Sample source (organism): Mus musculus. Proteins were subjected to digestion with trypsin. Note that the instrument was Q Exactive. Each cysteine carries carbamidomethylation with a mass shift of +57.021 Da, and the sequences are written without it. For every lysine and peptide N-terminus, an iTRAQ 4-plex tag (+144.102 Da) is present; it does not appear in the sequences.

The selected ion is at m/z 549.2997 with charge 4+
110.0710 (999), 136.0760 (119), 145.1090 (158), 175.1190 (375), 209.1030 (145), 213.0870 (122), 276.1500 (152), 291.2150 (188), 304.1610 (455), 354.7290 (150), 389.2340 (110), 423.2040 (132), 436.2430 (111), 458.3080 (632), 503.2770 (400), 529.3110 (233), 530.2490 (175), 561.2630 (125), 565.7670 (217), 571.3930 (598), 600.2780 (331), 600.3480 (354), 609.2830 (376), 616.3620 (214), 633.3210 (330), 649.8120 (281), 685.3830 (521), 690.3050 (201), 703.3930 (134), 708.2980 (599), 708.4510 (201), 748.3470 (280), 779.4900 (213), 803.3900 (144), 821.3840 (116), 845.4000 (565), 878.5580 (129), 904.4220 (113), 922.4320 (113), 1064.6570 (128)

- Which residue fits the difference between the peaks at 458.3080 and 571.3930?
  The gap amounts to 113.0850; the matching residue is leucine or isoleucine (L/I) at residue mass 113.0841.

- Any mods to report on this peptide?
  No, nothing to report.

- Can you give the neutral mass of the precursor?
  The value is 2193.170 Da, the product of (m/z − 1.00728) and 4.

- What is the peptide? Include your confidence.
  MTSEDITHASVVAHLGLLR 99%

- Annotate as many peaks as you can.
  - imm. H, 110.0710
- tag ion, 145.1090
- y(1), 175.1190
- internal HA, 209.1030
- b(1), 276.1500
- y(6)++, 354.7290
- y(4), 458.3080
- b(8)++, 530.2490
- b(9)++, 565.7670
- y(5), 571.3930
- b(10)-H2O++, 600.2780
- b(10)++, 609.2830
- b(11)-H2O++, 649.8120
- b(5), 708.2980
- y(6), 708.4510
- y(7), 779.4900
- b(14)-H2O++, 803.3900
- b(6), 821.3840
- y(8), 878.5580
- b(7)-H2O, 904.4220
- b(7), 922.4320
- y(10), 1064.6570

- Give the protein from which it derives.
  Actin-like 11 (Actl11, Q9D5V1), residues 809 to 827.

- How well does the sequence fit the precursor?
  Calc. m/z 549.2997, error 0.0 ppm.